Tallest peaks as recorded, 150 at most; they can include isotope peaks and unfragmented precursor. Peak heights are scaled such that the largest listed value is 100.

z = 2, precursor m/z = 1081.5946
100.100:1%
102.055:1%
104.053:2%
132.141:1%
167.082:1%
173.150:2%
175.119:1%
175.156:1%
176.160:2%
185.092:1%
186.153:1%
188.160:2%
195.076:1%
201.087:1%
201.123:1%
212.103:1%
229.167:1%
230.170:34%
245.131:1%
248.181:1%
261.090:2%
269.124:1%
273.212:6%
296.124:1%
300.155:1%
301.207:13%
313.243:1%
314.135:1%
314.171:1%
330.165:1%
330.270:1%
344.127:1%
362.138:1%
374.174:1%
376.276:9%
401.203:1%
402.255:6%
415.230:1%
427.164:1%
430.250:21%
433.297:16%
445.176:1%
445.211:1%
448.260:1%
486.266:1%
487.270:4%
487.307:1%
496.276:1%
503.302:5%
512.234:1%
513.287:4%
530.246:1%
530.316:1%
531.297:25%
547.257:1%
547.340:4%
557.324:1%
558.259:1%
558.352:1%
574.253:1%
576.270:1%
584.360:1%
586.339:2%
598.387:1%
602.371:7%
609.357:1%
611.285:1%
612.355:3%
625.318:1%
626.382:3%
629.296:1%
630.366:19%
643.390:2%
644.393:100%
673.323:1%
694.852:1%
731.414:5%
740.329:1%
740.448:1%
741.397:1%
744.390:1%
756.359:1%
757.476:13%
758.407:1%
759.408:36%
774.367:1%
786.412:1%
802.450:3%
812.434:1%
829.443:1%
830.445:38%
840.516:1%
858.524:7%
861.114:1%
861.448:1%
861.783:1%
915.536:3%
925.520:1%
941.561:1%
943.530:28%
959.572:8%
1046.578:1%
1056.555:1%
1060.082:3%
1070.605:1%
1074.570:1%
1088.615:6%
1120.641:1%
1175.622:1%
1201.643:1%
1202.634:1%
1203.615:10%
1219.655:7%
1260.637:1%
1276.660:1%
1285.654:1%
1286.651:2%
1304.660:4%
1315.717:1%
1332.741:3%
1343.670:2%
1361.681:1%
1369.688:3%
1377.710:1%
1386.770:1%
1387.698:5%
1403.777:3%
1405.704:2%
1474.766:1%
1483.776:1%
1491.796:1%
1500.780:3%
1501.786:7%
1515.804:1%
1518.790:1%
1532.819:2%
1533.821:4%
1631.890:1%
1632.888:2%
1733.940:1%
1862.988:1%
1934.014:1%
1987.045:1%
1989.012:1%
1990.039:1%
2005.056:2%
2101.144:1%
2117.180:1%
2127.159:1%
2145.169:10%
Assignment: [TMT6plex]-AETVEALMETTLPNGK[TMT6plex] (high)
Matched intensity: 85%
Protein match: Elongation factor Ts (tsf, P64054)
Residues: 105-120
Species: Staphylococcus aureus
Fragment matches: 102.055 (E immonium), 104.053 (M immonium), 201.087 (int EA), 201.123 (int TV), 212.103 (int PN), 230.170 (intact tag), 245.131 (int LM), 261.090 (int ME), 269.124 (int PNG), 273.212 (a1), 300.155 (int VEA), 301.207 (b1), 314.171 (int EAL), 330.165 (int ETV), 344.127 (int MET-H2O), 362.138 (int MET), 374.174 (int LME), 376.276 (y1), 401.203 (int TVEA), 402.255 (a2), 430.250 (b2), 433.297 (y2), 445.211 (int EALM), 503.302 (a3), 513.287 (b3-H2O), 530.316 (y3-NH3), 531.297 (b3), 547.340 (y3), 602.371 (a4), 612.355 (b4-H2O), 626.382 (y4-H2O), 630.366 (b4), 644.393 (y4), 731.414 (a5), 740.448 (y5-NH3), 741.397 (b5-H2O), 757.476 (y5), 759.408 (b5), 802.450 (a6), 812.434 (b6-H2O), 830.445 (b6), 840.516 (y6-H2O), 858.524 (y6), 915.536 (a7), 925.520 (b7-H2O), 941.561 (y7-H2O), 943.530 (b7), 959.572 (y7), 1046.578 (a8), 1056.555 (b8-H2O), 1070.605 (y8-H2O), 1074.570 (b8), 1088.615 (y8), 1175.622 (a9), 1201.643 (y9-H2O), 1202.634 (y9-NH3), 1203.615 (b9), 1219.655 (y9), 1276.660 (a10), 1286.651 (b10-H2O), 1304.660 (b10), 1315.717 (y10-NH3), 1332.741 (y10), 1377.710 (a11), 1387.698 (b11-H2O), 1403.777 (y11), 1405.704 (b11), 1500.780 (b12-H2O), 1515.804 (y12-NH3), 1518.790 (b12), 1532.819 (y12), 1631.890 (y13)

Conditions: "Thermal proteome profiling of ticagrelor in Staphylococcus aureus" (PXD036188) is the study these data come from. The sample originates from Staphylococcus aureus. Sample details: tmt mix: ticagrelor doses and temperatures (2D thermal proteome profiling). The digest was prepared with trypsin. Mass spectrometer used: Q Exactive.